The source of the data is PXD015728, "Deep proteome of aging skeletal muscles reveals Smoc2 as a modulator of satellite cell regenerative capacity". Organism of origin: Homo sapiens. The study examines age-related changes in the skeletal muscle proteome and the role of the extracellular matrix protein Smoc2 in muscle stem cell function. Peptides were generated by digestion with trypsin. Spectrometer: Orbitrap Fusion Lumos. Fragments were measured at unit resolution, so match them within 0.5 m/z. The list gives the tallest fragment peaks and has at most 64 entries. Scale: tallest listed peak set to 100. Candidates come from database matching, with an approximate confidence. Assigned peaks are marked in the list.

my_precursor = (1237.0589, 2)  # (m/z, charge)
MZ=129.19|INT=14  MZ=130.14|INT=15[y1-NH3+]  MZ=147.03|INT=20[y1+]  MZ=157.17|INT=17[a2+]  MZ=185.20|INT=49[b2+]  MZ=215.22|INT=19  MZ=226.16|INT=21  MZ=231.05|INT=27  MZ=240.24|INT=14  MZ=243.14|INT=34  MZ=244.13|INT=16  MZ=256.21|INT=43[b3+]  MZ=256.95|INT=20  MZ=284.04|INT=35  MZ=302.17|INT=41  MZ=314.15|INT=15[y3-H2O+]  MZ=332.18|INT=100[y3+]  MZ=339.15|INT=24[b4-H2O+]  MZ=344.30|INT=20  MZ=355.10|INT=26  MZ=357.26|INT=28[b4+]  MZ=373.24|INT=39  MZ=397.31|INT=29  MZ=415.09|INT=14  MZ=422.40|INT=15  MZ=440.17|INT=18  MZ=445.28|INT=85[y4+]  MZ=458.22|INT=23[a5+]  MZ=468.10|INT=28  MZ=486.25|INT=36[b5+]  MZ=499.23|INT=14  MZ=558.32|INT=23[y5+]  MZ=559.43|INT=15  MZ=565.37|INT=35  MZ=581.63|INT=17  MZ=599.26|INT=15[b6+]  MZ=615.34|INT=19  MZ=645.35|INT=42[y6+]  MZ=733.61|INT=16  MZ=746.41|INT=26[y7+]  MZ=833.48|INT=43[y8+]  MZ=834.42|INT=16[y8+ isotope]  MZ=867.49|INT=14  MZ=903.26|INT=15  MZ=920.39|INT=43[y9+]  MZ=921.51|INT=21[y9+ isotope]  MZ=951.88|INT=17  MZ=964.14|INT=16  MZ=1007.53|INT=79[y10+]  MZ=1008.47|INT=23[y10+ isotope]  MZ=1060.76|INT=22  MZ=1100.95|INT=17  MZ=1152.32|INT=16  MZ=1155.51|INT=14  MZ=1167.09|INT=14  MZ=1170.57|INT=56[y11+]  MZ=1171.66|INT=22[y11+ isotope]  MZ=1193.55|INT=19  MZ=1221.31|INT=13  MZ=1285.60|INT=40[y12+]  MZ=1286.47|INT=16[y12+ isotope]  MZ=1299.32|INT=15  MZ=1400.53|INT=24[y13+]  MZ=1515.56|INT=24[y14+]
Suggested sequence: IAATELEDDDDDYSSSTSLLGQK
Reliability: 99%
Modifications: none | Formula: C102H161N25O46 | Bonds covered: 18 of 22 | Protein's organism: Homo sapiens | Neutral mass: 2472.103 Da | Order taken from the database: I1-A2, E7-D9, G21-Q22